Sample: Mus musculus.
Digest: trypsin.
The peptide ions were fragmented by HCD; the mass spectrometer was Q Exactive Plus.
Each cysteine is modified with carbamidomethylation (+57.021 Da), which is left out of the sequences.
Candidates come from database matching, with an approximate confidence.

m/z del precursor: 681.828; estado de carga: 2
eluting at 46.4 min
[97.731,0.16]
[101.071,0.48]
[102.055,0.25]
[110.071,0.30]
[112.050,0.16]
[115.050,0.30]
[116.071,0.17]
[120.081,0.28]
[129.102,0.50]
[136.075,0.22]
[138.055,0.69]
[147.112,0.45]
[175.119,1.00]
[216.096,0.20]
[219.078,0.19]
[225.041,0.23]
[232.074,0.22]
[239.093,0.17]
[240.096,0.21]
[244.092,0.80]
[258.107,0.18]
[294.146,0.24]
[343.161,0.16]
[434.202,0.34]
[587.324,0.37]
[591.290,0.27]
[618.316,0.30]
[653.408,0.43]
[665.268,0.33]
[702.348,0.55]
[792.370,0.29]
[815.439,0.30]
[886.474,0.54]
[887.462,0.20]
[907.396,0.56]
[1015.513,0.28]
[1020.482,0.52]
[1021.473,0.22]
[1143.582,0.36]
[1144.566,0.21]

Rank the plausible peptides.
#1 GGEVLDSSQDDIK - very likely, 90%

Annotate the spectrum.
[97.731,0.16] [n/a]
[101.071,0.48] [imm Q]
[102.055,0.25] [imm E]
[110.071,0.30] [n/a]
[112.050,0.16] [n/a]
[115.050,0.30] [b2]
[116.071,0.17] [n/a]
[120.081,0.28] [n/a]
[129.102,0.50] [y1-H2O]
[136.075,0.22] [n/a]
[138.055,0.69] [n/a]
[147.112,0.45] [y1]
[175.119,1.00] [n/a]
[216.096,0.20] [a3]
[219.078,0.19] [n/a]
[225.041,0.23] [n/a]
[232.074,0.22] [n/a]
[239.093,0.17] [n/a]
[240.096,0.21] [n/a]
[244.092,0.80] [b3]
[258.107,0.18] [n/a]
[294.146,0.24] [n/a]
[343.161,0.16] [b4]
[434.202,0.34] [n/a]
[587.324,0.37] [n/a]
[591.290,0.27] [n/a]
[618.316,0.30] [y5]
[653.408,0.43] [n/a]
[665.268,0.33] [n/a]
[702.348,0.55] [n/a]
[792.370,0.29] [y7]
[815.439,0.30] [n/a]
[886.474,0.54] [n/a]
[887.462,0.20] [n/a]
[907.396,0.56] [y8]
[1015.513,0.28] [n/a]
[1020.482,0.52] [y9]
[1021.473,0.22] [n/a]
[1143.582,0.36] [n/a]
[1144.566,0.21] [n/a]

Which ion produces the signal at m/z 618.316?
The peak at m/z 618.316 comes from y5, that is, the last 5 residues (QDDIK), charge 1+.

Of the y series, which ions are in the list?
y1, y5, y7, y8 and y9.

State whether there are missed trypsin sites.
No.

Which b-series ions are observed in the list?
b2, b3 and b4.